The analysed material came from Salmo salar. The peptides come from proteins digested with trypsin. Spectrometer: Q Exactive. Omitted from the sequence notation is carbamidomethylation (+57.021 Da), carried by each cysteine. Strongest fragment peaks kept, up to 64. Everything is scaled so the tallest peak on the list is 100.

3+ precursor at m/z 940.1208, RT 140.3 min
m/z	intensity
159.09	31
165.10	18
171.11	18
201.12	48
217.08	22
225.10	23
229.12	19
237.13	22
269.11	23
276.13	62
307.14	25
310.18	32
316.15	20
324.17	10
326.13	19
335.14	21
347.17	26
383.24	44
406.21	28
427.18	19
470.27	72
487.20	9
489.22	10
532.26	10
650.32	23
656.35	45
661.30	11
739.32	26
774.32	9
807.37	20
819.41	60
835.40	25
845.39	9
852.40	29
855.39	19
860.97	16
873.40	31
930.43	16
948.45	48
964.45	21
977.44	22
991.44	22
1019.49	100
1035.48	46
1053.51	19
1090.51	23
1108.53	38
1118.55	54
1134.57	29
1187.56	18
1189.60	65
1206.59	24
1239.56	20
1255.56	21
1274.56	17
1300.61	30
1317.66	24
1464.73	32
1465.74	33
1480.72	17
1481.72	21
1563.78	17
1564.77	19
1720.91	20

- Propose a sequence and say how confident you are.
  {"VGGGYGSTQSTIM(ox)VFQAVAEYWSHVK": "99%"}

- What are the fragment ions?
  m/z 159.09: immonium W
m/z 171.11: internal AV
m/z 225.10: internal SH
m/z 237.13: internal HV
m/z 276.13: internal FQ
m/z 324.17: internal SHV
m/z 335.14: internal GGGY
m/z 347.17: internal FQA
m/z 383.24: y3
m/z 470.27: y4
m/z 650.32: y11-H2O++
m/z 656.35: y5
m/z 661.30: b8-H2O
m/z 807.37: b9
m/z 819.41: y6
m/z 930.43: y7-H2O
m/z 948.45: y7
m/z 977.44: b11-H2O
m/z 1019.49: y8
m/z 1090.51: b12-H2O
m/z 1108.53: b12
m/z 1118.55: y9
m/z 1189.60: y10
m/z 1255.56: b13
m/z 1300.61: y11-NH3
m/z 1317.66: y11
m/z 1464.73: y12
m/z 1563.78: y13
m/z 1564.77: y13 13C

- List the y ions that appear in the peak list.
  y3, y4, y5, y6, y7, y8, y9, y10, y11, y12 and y13.

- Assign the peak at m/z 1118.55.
  m/z 1118.55 represents y9, namely the last 9 residues (VAEYWSHVK), charge 1+.

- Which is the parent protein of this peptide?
  Complement C3 (LOC106595495, A0A1S3QRL5), residues 1261 to 1286 (not unique: other genes encoding it, 3).